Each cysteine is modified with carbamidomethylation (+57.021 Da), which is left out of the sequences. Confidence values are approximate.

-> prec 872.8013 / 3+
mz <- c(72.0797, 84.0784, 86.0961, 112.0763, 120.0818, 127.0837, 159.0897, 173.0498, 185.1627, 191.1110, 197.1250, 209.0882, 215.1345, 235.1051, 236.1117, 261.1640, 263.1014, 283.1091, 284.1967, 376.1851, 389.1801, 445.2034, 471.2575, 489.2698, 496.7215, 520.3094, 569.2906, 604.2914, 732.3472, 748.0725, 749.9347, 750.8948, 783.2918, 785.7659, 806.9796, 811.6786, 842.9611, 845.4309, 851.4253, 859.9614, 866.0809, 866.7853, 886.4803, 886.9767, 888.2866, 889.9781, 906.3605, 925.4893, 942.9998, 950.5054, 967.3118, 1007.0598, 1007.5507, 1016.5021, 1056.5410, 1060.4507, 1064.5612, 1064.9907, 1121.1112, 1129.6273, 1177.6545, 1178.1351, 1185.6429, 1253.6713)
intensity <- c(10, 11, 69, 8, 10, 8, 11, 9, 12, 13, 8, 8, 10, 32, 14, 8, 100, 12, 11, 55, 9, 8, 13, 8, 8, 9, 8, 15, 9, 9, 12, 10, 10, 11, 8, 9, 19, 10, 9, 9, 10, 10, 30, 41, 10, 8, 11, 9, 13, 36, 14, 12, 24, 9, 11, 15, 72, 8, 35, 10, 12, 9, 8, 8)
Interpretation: DFLLDLQSGTLDLGPGLNALSSNKK [90%]
Elemental formula: C115H190N30O39
Mass error: +0.5 ppm
Share of listed intensity explained: 56%
Bond coverage: 8 of 24
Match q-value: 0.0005
Order not shown by the fragments: D1-F2, G9-L13, G14-K25
What each peak is: imm. L/I = 86.0961 | imm. F = 120.0818 | a2 = 235.1051 | b2 = 263.1014 | b3 = 376.1851 | b4-H2O = 471.2575 | b4 = 489.2698 | b5 = 604.2914 | y17++ = 842.9611 | b7 = 845.4309 | precursor-H2O+++ = 866.7853 | y18++ = 886.4803 | y18++ iso1 = 886.9767 | y19++ = 950.5054 | y20++ = 1007.0598 | y21++ = 1064.5612 | y22++ = 1121.1112 | y23++ = 1177.6545 | y12 = 1185.6429

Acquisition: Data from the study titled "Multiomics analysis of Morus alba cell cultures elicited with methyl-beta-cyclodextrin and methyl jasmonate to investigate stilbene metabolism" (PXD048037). The sample was sourced from Morus alba. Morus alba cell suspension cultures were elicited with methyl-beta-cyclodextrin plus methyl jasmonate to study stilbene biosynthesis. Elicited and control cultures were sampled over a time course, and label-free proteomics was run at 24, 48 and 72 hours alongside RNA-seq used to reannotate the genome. Sample conditions: material: suspension culture cells; extract: total protein, phenol extraction, tryptic digest. Peptides were generated by digestion with trypsin. Precursors were fragmented using CID; instrument: 6550 iFunnel Q-TOF LC/MS.